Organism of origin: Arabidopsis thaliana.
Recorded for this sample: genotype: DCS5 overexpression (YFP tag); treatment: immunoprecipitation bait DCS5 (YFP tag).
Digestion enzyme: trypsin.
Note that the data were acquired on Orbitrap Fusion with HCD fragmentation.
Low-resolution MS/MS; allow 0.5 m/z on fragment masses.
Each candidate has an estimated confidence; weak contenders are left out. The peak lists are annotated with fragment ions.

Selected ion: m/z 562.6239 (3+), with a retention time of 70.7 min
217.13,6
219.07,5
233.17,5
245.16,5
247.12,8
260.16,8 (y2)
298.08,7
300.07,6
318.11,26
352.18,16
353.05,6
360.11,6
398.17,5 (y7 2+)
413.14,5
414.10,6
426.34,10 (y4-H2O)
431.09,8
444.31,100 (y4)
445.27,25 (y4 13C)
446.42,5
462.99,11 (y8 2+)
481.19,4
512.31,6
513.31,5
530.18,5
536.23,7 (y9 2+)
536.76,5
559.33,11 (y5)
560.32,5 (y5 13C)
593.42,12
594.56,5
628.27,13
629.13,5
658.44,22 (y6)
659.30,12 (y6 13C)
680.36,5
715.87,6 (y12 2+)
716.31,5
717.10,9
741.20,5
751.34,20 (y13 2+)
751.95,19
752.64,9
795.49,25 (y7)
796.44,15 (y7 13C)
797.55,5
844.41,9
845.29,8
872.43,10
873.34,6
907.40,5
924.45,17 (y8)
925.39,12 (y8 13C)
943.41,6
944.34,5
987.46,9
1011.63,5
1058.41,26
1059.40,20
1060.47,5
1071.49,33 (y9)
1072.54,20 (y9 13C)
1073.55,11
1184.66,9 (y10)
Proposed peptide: ALADMIFEHVDPSLK, firm, 99%
PTMs: none | Theoretical neutral mass: 1684.8494 Da | Error: +0.3 ppm | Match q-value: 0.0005 | Observed mass: 1684.850 Da